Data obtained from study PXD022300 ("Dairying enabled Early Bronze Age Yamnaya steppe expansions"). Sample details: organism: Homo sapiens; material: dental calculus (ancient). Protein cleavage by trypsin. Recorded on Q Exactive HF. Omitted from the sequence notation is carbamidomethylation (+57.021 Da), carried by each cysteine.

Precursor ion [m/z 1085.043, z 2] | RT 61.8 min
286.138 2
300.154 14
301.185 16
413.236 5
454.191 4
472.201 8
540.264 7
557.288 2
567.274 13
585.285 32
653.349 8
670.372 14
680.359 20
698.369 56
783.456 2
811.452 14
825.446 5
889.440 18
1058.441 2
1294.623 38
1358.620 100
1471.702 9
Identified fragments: 301.185: y3 +PGK, 889.440: y9, 1358.620: y13, 1471.702: y14 +I, 286.138: b3 +N[Deamidated]GI, 472.201: b5 +GE, 585.285: b6 +L, 698.369: b7 +L, 811.452: b8 +I, 825.446: y9-CH4SO, 1294.623: y13-CH4SO, 454.191: b5-H2O, 567.274: b6-H2O, 680.359: b7-H2O, 557.288: a6, 670.372: a7, 783.456: a8, 300.154: internal-IGE, 413.236: internal-IGEL
Match: N[Deamidated]GIGELLIPENEPGSSIM[Oxidation]PGK (prob. 0.55) / N[Deamidated]GIGELIIPENEPGSSIM[Oxidation]PGK (prob. 0.15) / N[Deamidated]GIGELIIPENEP[Oxidation]GSSIMPGK (prob. 0.15)
Neutral mass: 2168.071 Da